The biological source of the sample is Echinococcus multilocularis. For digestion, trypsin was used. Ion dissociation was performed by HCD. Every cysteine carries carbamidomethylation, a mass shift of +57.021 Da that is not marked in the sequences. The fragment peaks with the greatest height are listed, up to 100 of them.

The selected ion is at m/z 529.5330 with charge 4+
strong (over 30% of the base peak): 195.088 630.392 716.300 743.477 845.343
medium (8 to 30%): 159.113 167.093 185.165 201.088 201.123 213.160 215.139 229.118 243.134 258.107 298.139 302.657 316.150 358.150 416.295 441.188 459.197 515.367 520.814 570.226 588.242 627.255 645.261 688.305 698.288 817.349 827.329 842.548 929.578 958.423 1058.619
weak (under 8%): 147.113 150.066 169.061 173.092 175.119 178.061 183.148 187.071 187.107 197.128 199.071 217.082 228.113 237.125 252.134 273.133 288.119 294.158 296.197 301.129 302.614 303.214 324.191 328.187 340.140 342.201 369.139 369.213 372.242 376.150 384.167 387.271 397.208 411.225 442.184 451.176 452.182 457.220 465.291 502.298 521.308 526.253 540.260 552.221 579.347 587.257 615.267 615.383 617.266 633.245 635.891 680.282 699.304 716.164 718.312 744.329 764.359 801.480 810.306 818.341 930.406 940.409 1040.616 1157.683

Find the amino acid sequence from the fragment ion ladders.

The precursor ion at m/z 529.5330 carries charge 4+, so its neutral mass is 2114.103 Da.

y series, read from the C-terminus, starting from water plus a proton (19.018):
y1 147.113: +128.095 = K
y2 303.214: +156.101 = R
y3 416.295: +113.081 = L/I
y4 515.367: +99.072 = V
y5 630.392: +115.025 = D
y6 743.477: +113.085 = L/I
y7 842.548: +99.071 = V
y8 929.578: +87.030 = S
y9 1058.619: +129.041 = E
y10 1157.683: +99.064 = V
Step from the last y ion to MH+: 957.43 = a gap (residues unknown)

b series (read from the N-terminus; start 1.007, a proton):
b2 195.088: +194.081 = a gap, perhaps G + H
b3 358.150: +163.062 = Y
b4 459.197: +101.047 = T
b5 588.242: +129.045 = E
b6 645.261: +57.019 = G
b7 716.300: +71.039 = A
b8 845.343: +129.043 = E
b9 958.423: +113.080 = L/I

What the steps support is <gap 194.081>YTEGAELVESVLDVLRK; they leave the rest open. Any L could be I.

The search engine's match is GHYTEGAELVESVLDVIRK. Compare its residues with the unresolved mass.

- GH: calculated 194.080, observed 194.081
The whole peptide comes to 2114.101 Da, against 2114.103 measured.

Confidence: very high
Peak assignments:
147.113  y1
159.113  SV-CO internal
167.093  a2
169.061  EG-H2O internal
173.092  AE-CO internal
185.165  LV-CO internal
187.071  EG internal
187.107  SV internal
195.088  b2
199.071  ES-H2O internal
201.088  AE internal
201.123  VE-CO internal
213.160  LV internal
215.139  EL-CO internal
217.082  ES internal
229.118  VE internal
243.134  EL internal
258.107  EGA internal
273.133  HY-CO internal
288.119  TEG internal
298.139  VES-H2O internal
301.129  HY internal
303.214  y2
316.150  VES internal
324.191  ELV-H2O internal
328.187  VLD internal
340.140  b3-H2O
342.201  ELV internal
358.150  b3
372.242  y6^2
416.295  y3
441.188  b4-H2O
459.197  b4
465.291  y8^2
515.367  y4
520.814  y9-H2O^2
570.226  b5-H2O
579.347  y10^2
588.242  b5
617.266  a6
627.255  b6-H2O
630.392  y5
635.891  y11^2
645.261  b6
688.305  a7
698.288  b7-H2O
716.300  b7
743.477  y6
817.349  a8
827.329  b8-H2O
842.548  y7
845.343  b8
929.578  y8
940.409  b9-H2O
958.423  b9
1040.616  y9-H2O
1058.619  y9
1157.683  y10